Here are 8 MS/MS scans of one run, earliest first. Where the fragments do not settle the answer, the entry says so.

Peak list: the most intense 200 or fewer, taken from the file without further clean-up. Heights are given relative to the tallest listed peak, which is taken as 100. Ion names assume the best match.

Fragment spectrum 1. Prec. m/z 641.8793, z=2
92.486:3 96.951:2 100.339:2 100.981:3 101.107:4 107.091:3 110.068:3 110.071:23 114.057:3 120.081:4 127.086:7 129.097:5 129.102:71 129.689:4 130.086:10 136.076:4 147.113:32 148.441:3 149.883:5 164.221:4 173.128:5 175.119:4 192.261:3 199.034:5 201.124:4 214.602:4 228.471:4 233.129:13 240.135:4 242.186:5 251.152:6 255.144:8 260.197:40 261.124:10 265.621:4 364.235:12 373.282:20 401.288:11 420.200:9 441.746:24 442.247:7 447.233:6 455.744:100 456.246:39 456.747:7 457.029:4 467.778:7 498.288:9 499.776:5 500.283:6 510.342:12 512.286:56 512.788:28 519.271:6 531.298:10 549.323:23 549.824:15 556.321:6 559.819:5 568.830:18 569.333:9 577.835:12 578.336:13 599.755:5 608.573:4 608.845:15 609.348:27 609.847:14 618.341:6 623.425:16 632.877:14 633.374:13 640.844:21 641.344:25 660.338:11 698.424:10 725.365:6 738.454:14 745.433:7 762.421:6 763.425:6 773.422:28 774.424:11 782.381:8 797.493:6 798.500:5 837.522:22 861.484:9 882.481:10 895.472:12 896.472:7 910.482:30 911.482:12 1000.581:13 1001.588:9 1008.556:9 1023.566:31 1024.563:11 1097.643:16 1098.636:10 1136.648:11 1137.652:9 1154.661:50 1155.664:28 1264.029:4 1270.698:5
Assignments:
| m/z | ion |
|---|---|
| 147.113 | y1 |
| 260.197 | y2 |
| 373.282 | y3 |
| 510.342 | y4 |
| 698.424 | y6 |
| 773.422 | b7 |
| 910.482 | b8 |
| 455.744 | b8^2 |
| 1023.566 | b9 |
| 512.286 | b9^2 |
| 1136.648 | b10 |
| 568.830 | b10^2 |
| 129.102 | y1-H2O |
| 130.086 | y1-NH3 |
| 242.186 | y2-H2O |
| 447.233 | b8-NH3^2 |
| 559.819 | b10-H2O^2 |
| 745.433 | a7 |
| 882.481 | a8 |
| 632.877 | precursor-H2O^2 |
| 173.128 | int. SI-CO |
| 201.124 | int. SI |
| 251.152 | int. HL |
| 364.235 | int. HLI |
| 101.107 | Imm-K |
| 110.071 | Imm-H |
| 456.246 | b8^2+i |
| 456.747 | b8^2+2i |
| 512.788 | b9^2+i |
| 569.333 | b10^2+i |
| 633.374 | precursor-H2O^2+i |
| 774.424 | b7+i |
| 911.482 | b8+i |
| 1024.563 | b9+i |
| 1137.652 | b10+i |
Candidates, best first:
#1 [Delta:H(2)C(2)]-MVKSITSHLIK, probability 0.80
#2 other, probability 0.20

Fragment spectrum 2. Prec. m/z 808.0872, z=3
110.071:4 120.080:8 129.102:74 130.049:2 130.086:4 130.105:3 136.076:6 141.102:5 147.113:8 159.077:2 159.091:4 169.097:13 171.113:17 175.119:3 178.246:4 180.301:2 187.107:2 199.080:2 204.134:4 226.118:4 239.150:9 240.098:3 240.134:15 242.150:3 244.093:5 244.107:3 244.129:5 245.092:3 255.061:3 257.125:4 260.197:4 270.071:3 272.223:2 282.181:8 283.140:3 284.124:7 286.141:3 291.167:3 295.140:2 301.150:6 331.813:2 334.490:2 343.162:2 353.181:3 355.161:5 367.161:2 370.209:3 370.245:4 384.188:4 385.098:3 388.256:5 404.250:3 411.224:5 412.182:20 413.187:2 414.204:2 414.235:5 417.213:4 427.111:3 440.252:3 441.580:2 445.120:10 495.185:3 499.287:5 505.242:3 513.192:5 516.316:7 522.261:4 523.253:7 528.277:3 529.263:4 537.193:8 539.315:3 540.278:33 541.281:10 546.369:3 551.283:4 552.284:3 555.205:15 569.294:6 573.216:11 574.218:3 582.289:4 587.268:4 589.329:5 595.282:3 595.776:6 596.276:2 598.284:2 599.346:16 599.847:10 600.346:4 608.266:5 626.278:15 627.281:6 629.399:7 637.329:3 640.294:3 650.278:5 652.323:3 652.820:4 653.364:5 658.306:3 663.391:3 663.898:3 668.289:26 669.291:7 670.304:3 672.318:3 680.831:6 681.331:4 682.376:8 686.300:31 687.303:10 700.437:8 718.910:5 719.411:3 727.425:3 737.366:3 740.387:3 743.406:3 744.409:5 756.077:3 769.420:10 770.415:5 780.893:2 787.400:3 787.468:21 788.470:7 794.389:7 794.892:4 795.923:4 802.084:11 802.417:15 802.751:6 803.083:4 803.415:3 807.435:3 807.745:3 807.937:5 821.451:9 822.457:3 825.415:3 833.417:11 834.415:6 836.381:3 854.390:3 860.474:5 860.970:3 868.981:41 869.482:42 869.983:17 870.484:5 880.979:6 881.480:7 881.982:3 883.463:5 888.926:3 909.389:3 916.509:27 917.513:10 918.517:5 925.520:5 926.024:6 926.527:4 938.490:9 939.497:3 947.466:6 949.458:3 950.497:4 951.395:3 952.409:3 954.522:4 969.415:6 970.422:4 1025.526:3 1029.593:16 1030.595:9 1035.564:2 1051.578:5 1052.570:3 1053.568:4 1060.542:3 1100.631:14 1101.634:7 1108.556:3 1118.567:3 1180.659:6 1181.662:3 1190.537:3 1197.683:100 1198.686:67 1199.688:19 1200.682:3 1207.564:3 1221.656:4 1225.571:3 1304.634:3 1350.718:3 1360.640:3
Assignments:
| m/z | ion |
|---|---|
| 147.113 | y1 |
| 260.197 | y2 |
| 388.256 | y3 |
| 516.316 | y4 |
| 629.399 | y5 |
| 700.437 | y6 |
| 787.468 | y7 |
| 916.509 | y8 |
| 1029.593 | y9 |
| 1100.631 | y10 |
| 1197.683 | y11 |
| 599.346 | y11^2 |
| 663.391 | y12^2 |
| 727.425 | y13^2 |
| 868.981 | y16^2 |
| 925.520 | y17^2 |
| 1225.571 | b11 |
| 129.102 | y1-H2O |
| 130.086 | y1-NH3 |
| 370.245 | y3-H2O |
| 499.287 | y4-NH3 |
| 1180.659 | y11-NH3 |
| 718.910 | y13-NH3^2 |
| 860.474 | y16-NH3^2 |
| 836.381 | b8-H2O |
| 952.409 | b9-NH3 |
| 1207.564 | b11-H2O |
| 1304.634 | b12-H2O |
| 652.820 | b12-H2O^2 |
| 888.926 | b17-NH3^2 |
| 802.084 | precursor-H2O^3 |
| 141.102 | int. PA-CO |
| 159.077 | int. SA |
| 169.097 | int. PA |
| 242.150 | int. LQ |
| 244.093 | int. DQ |
| 244.129 | int. DK |
| 257.125 | int. QQ |
| 282.181 | int. IPA |
| 284.124 | int. PAD |
| 301.150 | int. GDK |
| 370.209 | int. LQQ |
| 411.224 | int. PAIE |
| 412.182 | int. PADQ |
| 414.235 | int. GDKI |
| 540.278 | int. PADQK |
| 569.294 | int. PAIESA |
| 637.329 | int. PADQKP |
| 130.105 | y1-H2O+i |
| 413.187 | int. PADQ+i |
| 541.281 | int. PADQK+i |
| 599.847 | y11^2+i |
| 600.346 | y11^2+2i |
| 663.898 | y12^2+i |
| 719.411 | y13-NH3^2+i |
| 788.470 | y7+i |
| 802.417 | precursor-H2O^3+i |
| 802.751 | precursor-H2O^3+2i |
| 803.083 | precursor-H2O^3+3i |
| 860.970 | y16-NH3^2+i |
| 869.482 | y16^2+i |
| 869.983 | y16^2+2i |
| 870.484 | y16^2+3i |
| 917.513 | y8+i |
| 918.517 | y8+2i |
| 926.024 | y17^2+i |
| 926.527 | y17^2+2i |
| 1030.595 | y9+i |
| 1101.634 | y10+i |
| 1181.662 | y11-NH3+i |
| 1198.686 | y11+i |
| 1199.688 | y11+2i |
| 1200.682 | y11+3i |
Candidates, best first:
#1 [Carbamyl]-DNGDKIPADQKPAIESALQQLK, probability 0.80
#2 DNGDK[Carbamyl]IPADQKPAIESALQQLK, probability 0.05
#3 other, probability 0.15
Localization is not certain.

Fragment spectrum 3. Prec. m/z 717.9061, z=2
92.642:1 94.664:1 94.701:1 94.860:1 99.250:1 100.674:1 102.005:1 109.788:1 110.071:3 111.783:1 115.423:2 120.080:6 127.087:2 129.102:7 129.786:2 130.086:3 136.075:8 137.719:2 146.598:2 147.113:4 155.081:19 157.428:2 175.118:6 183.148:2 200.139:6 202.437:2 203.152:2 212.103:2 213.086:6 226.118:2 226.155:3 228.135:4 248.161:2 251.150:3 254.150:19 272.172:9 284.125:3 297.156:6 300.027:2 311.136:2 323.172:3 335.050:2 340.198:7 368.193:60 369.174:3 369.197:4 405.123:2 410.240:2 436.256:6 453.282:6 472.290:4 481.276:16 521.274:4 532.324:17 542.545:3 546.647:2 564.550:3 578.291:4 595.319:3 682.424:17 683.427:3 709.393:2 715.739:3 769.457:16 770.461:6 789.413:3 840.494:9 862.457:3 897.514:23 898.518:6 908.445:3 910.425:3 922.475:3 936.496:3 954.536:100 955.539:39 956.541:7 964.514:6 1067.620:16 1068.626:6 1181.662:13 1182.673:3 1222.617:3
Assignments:
| m/z | ion |
|---|---|
| 175.118 | y1 |
| 272.172 | y2 |
| 472.290 | y4 |
| 682.424 | y6 |
| 769.457 | y7 |
| 840.494 | y8 |
| 897.514 | y9 |
| 954.536 | y10 |
| 1067.620 | y11 |
| 1181.662 | y12 |
| 155.081 | b2 |
| 254.150 | b3 |
| 368.193 | b4 |
| 481.276 | b5 |
| 595.319 | b7 |
| 521.274 | b6-NH3 |
| 578.291 | b7-NH3 |
| 127.087 | a2 |
| 226.155 | a3 |
| 340.198 | a4 |
| 453.282 | a5 |
| 709.393 | precursor-NH3^2 |
| 200.139 | int. NI-CO |
| 228.135 | int. NI |
| 369.197 | b4+i |
| 683.427 | y6+i |
| 770.461 | y7+i |
| 898.518 | y9+i |
| 955.539 | y10+i |
| 956.541 | y10+2i |
| 1068.626 | y11+i |
| 1182.673 | y12+i |
Candidates, best first:
#1 [Delta:H(2)C(2)]-AGVNIGGASPLSIPR, probability 0.90

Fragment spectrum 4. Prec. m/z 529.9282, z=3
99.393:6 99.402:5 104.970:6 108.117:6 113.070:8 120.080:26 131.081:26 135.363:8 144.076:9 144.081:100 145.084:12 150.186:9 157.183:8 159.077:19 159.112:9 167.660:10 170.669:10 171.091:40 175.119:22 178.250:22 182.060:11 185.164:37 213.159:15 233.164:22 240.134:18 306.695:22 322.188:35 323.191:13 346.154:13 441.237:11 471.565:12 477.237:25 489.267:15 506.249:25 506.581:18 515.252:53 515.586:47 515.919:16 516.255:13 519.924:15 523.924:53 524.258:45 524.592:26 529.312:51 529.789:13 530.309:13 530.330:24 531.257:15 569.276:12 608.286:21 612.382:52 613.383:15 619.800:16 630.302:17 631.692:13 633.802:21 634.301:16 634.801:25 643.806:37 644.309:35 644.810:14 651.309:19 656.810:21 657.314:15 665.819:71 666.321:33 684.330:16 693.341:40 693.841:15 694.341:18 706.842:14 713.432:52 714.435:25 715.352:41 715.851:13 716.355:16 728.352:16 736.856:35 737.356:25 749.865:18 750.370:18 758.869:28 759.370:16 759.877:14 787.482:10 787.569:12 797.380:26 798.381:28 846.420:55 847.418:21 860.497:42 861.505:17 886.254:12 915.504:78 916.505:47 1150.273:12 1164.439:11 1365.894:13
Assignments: -
Candidates, best first: none found

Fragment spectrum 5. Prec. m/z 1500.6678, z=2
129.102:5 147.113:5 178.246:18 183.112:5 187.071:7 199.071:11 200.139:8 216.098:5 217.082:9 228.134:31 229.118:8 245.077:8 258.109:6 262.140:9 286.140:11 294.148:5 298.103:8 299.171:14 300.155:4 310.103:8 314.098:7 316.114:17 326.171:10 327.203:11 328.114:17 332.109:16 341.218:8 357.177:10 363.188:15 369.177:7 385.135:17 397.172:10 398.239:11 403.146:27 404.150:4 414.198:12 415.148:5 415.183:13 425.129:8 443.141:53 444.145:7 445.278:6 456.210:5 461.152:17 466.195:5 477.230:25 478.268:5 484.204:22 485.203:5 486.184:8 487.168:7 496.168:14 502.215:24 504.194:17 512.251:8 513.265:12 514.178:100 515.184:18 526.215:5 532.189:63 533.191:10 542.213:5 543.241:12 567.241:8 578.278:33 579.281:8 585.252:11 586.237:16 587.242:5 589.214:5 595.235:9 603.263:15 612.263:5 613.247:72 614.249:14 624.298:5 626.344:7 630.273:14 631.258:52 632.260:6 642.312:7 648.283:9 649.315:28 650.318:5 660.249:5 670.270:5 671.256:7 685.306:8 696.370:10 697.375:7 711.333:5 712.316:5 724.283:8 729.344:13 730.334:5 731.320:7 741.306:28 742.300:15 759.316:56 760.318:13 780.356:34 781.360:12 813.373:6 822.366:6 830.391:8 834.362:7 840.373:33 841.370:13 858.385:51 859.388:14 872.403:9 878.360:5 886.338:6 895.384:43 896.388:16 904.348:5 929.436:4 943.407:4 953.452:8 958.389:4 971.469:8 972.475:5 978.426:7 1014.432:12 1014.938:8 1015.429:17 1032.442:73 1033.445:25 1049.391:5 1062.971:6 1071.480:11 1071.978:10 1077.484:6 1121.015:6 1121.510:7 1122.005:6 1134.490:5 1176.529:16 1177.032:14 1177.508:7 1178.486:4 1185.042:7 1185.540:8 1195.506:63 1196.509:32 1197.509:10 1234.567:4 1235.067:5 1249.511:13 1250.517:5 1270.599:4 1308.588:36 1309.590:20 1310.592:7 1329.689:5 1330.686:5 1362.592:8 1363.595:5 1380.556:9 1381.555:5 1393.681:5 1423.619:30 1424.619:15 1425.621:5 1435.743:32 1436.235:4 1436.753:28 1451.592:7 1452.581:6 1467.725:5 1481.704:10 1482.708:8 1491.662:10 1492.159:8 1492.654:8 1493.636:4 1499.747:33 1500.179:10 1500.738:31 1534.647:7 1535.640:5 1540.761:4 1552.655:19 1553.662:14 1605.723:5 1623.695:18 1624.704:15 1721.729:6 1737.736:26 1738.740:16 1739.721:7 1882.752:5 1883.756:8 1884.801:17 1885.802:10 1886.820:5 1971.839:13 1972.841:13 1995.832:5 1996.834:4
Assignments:
| m/z | ion |
|---|---|
| 147.113 | y1 |
| 262.140 | y2 |
| 363.188 | y3 |
| 477.230 | y4 |
| 578.278 | y5 |
| 649.315 | y6 |
| 780.356 | y7 |
| 895.384 | y8 |
| 1032.442 | y9 |
| 1195.506 | y10 |
| 1308.588 | y11 |
| 1423.619 | y12 |
| 1552.655 | y13 |
| 1623.695 | y14 |
| 1737.736 | y15 |
| 1884.801 | y16 |
| 1971.839 | y17 |
| 1071.480 | y19^2 |
| 1121.015 | y20^2 |
| 1185.042 | y21^2 |
| 1234.567 | y22^2 |
| 217.082 | b2 |
| 461.152 | b4 |
| 532.189 | b5 |
| 631.258 | b6 |
| 759.316 | b7 |
| 858.385 | b8 |
| 971.469 | b9 |
| 129.102 | y1-H2O |
| 878.360 | y8-NH3 |
| 1014.432 | y9-H2O |
| 1178.486 | y10-NH3 |
| 1534.647 | y13-H2O |
| 1062.971 | y19-NH3^2 |
| 1176.529 | y21-NH3^2 |
| 199.071 | b2-H2O |
| 328.114 | b3-H2O |
| 443.141 | b4-H2O |
| 514.178 | b5-H2O |
| 613.247 | b6-H2O |
| 741.306 | b7-H2O |
| 840.373 | b8-H2O |
| 953.452 | b9-H2O |
| 504.194 | a5 |
| 603.263 | a6 |
| 731.320 | a7 |
| 830.391 | a8 |
| 1491.662 | precursor-NH3^2 |
| 187.071 | int. DA |
| 200.139 | int. VQ-CO |
| 216.098 | int. TN |
| 228.134 | int. VQ |
| 229.118 | int. DI |
| 245.077 | int. ED |
| 286.140 | int. DAV |
| 298.103 | int. EDA-H2O |
| 299.171 | int. AVQ |
| 314.098 | int. SED-H2O |
| 316.114 | int. EDA |
| 327.203 | int. VQV |
| 332.109 | int. SED |
| 341.218 | int. QVI |
| 398.239 | int. AVQV |
| 403.146 | int. SEDA |
| 414.198 | int. DAVQ |
| 415.183 | int. EDAV |
| 404.150 | int. SEDA+i |
| 444.145 | b4-H2O+i |
| 515.184 | b5-H2O+i |
| 533.191 | b5+i |
| 579.281 | y5+i |
| 614.249 | b6-H2O+i |
| 632.260 | b6+i |
| 650.318 | y6+i |
| 760.318 | b7+i |
| 781.360 | y7+i |
| 841.370 | b8-H2O+i |
| 859.388 | b8+i |
| 896.388 | y8+i |
| 972.475 | b9+i |
| 1015.429 | y9-H2O+i |
| 1033.445 | y9+i |
| 1071.978 | y19^2+i |
| 1121.510 | y20^2+i |
| 1122.005 | y20^2+2i |
| 1177.032 | y21-NH3^2+i |
| 1185.540 | y21^2+i |
| 1196.509 | y10+i |
| 1197.509 | y10+2i |
| 1235.067 | y22^2+i |
| 1309.590 | y11+i |
| 1310.592 | y11+2i |
| 1424.619 | y12+i |
| 1425.621 | y12+2i |
| 1492.159 | precursor-NH3^2+i |
| 1492.654 | precursor-NH3^2+2i |
| 1535.640 | y13-H2O+i |
| 1553.662 | y13+i |
| 1624.704 | y14+i |
| 1738.740 | y15+i |
| 1885.802 | y16+i |
| 1886.820 | y16+2i |
| 1972.841 | y17+i |
Candidates, best first:
#1 ESEDAVQVIGSFNAEDIYHDMATNTDK selected as M+1, probability 0.99
Molecular formula: C126H191N33O50S

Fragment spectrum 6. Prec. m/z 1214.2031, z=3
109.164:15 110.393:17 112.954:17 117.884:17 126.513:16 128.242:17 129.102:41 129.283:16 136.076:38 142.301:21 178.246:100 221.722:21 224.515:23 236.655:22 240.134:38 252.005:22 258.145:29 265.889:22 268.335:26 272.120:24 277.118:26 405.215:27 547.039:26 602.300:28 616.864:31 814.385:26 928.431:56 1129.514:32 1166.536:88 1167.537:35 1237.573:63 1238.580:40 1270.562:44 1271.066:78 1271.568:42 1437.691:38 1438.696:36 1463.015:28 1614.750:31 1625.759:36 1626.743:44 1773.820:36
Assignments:
| m/z | ion |
|---|---|
| 814.385 | y6 |
| 928.431 | y7 |
| 1166.536 | y9 |
| 1237.573 | y10 |
| 1437.691 | y12 |
| 1625.759 | y14 |
| 1270.562 | y22^2 |
| 258.145 | b2 |
| 405.215 | b3 |
| 240.134 | b2-H2O |
| 136.076 | Imm-Y |
| 1167.537 | y9+i |
| 1238.580 | y10+i |
| 1271.066 | y22^2+i |
| 1271.568 | y22^2+2i |
| 1438.696 | y12+i |
Candidates, best first:
#1 EKFEDMFTAPADGTYYFGMSIATHNQYNSFR selected as M+2, probability 0.90
Molecular formula: C164H228N40O51S2

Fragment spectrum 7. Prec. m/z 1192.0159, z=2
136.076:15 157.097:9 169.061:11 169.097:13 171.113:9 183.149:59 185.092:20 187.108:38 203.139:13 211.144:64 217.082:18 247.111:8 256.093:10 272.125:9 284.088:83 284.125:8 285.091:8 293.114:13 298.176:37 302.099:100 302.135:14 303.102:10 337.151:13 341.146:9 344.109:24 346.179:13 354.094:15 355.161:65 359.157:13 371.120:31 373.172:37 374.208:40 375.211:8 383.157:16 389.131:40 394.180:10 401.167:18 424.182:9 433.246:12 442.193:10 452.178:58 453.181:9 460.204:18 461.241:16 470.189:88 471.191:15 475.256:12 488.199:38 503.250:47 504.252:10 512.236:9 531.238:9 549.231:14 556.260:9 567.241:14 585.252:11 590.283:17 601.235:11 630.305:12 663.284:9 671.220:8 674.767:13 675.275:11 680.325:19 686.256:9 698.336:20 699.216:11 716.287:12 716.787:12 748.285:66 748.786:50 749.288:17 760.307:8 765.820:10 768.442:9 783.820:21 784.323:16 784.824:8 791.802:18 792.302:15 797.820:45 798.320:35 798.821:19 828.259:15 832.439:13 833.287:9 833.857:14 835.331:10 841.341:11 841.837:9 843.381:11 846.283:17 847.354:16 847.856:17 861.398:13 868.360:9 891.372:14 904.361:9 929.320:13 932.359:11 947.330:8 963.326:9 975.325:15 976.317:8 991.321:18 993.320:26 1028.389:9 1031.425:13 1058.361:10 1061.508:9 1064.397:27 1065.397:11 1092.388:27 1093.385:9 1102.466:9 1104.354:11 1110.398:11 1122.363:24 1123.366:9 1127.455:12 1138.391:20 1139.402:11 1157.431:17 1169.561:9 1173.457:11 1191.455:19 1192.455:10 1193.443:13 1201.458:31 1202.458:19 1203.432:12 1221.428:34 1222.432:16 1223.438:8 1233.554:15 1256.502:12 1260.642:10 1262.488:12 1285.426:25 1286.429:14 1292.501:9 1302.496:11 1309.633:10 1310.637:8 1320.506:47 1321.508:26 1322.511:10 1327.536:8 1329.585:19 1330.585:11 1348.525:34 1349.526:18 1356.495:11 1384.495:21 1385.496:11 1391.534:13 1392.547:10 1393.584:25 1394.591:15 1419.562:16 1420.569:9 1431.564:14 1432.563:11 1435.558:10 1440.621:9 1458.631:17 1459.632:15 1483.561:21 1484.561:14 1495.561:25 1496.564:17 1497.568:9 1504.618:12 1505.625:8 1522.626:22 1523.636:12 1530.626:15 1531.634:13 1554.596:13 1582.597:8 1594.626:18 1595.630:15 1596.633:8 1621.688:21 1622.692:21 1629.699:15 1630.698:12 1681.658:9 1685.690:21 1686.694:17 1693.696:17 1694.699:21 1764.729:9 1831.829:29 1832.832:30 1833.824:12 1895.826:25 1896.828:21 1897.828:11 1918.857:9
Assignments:
| m/z | ion |
|---|---|
| 203.139 | y2 |
| 832.439 | y7 |
| 1061.508 | y9 |
| 1233.554 | y11 |
| 1393.584 | y12 |
| 1522.626 | y13 |
| 1685.690 | y14 |
| 1895.826 | y16 |
| 302.099 | b3 |
| 401.167 | b4 |
| 488.199 | b5 |
| 585.252 | b6 |
| 698.336 | b7 |
| 861.398 | b8 |
| 768.442 | y7-CH4SO |
| 1169.561 | y11-CH4SO |
| 1329.585 | y12-CH4SO |
| 1458.631 | y13-CH4SO |
| 1504.618 | y13-H2O |
| 1621.688 | y14-CH4SO |
| 891.372 | y15-NH3^2 |
| 1831.829 | y16-CH4SO |
| 1918.857 | y17-CH4SO |
| 169.061 | b2-H2O |
| 284.088 | b3-H2O |
| 383.157 | b4-H2O |
| 470.189 | b5-H2O |
| 567.241 | b6-H2O |
| 680.325 | b7-H2O |
| 843.381 | b8-H2O |
| 373.172 | a4 |
| 460.204 | a5 |
| 272.125 | int. GDV |
| 284.125 | int. DVS-H2O |
| 298.176 | int. SPL |
| 302.135 | int. DVS |
| 346.179 | int. M[Oxidation]VV |
| 359.157 | int. GDVS |
| 374.208 | int. PLY |
| 394.180 | int. FM[Oxidation]V |
| 461.241 | int. SPLY |
| 503.250 | int. PLYE |
| 531.238 | int. HFM[Oxidation]V |
| 663.284 | int. PLYEC[Carbamidomethyl] |
| 136.076 | Imm-Y |
| 285.091 | b3-H2O+i |
| 303.102 | b3+i |
| 375.211 | int. PLY+i |
| 471.191 | b5-H2O+i |
| 504.252 | int. PLYE+i |
| 1330.585 | y12-CH4SO+i |
| 1394.591 | y12+i |
| 1459.632 | y13-CH4SO+i |
| 1505.625 | y13-H2O+i |
| 1523.636 | y13+i |
| 1622.692 | y14-CH4SO+i |
| 1686.694 | y14+i |
| 1832.832 | y16-CH4SO+i |
| 1833.824 | y16-CH4SO+2i |
| 1896.828 | y16+i |
| 1897.828 | y16+2i |
Candidates, best first:
#1 EGDVSPLYEC[Carbamidomethyl]GDNDHFM[Oxidation]VVAL, probability 0.85
#2 other, probability 0.15
Molecular formula: C102H151N25O37S2

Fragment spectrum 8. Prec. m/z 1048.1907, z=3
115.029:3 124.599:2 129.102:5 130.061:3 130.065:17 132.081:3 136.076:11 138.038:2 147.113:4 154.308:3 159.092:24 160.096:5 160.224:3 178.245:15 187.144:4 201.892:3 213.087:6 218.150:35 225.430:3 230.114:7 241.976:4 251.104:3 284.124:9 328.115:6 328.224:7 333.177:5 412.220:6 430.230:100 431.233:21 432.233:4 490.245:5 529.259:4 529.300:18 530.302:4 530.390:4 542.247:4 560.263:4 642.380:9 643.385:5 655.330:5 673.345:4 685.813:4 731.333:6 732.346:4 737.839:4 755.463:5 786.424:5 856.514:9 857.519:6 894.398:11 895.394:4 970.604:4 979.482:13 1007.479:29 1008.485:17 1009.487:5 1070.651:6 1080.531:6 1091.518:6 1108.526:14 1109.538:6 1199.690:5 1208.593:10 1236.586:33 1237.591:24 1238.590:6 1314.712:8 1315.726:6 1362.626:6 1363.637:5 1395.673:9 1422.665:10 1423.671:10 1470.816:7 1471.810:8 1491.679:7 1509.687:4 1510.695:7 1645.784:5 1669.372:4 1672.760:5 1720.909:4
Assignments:
| m/z | ion |
|---|---|
| 147.113 | y1 |
| 218.150 | y2 |
| 333.177 | y3 |
| 430.230 | y4 |
| 529.300 | y5 |
| 642.380 | y6 |
| 755.463 | y7 |
| 856.514 | y8 |
| 1070.651 | y10 |
| 1199.690 | y11 |
| 1314.712 | y12 |
| 1470.816 | y14 |
| 1720.909 | y16 |
| 731.333 | b7 |
| 894.398 | b8 |
| 1007.479 | b9 |
| 1108.526 | b10 |
| 1236.586 | b11 |
| 1422.665 | b12 |
| 1509.687 | b13 |
| 1672.760 | b14 |
| 129.102 | y1-H2O |
| 412.220 | y4-H2O |
| 1491.679 | b13-H2O |
| 979.482 | a9 |
| 1080.531 | a10 |
| 1208.593 | a11 |
| 213.087 | int. PD |
| 230.114 | int. TQ |
| 251.104 | int. SY |
| 284.124 | int. PDA |
| 328.224 | int. LTL |
| 136.076 | Imm-Y |
| 159.092 | Imm-W |
| 160.096 | Imm-W+i |
| 431.233 | y4+i |
| 432.233 | y4+2i |
| 530.302 | y5+i |
| 643.385 | y6+i |
| 857.519 | y8+i |
| 895.394 | b8+i |
| 1008.485 | b9+i |
| 1009.487 | b9+2i |
| 1109.538 | b10+i |
| 1237.591 | b11+i |
| 1238.590 | b11+2i |
| 1315.726 | y12+i |
| 1423.671 | b12+i |
| 1471.810 | y14+i |
| 1510.695 | b13+i |
Candidates, best first:
#1 SSGLDRDYITQWSYGVDETLTLLVPDAK, probability 0.99
Molecular formula: C140H216N34O48

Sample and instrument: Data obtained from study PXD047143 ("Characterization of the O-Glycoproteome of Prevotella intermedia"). organism=Prevotella intermedia ATCC 25611 = DSM 20706. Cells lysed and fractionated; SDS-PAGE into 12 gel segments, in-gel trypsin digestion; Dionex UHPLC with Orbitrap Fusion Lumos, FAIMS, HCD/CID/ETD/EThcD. Experimental condition: strain: ATCC 25611. Protein digestion was performed with trypsin. Data were collected on Orbitrap Fusion Lumos.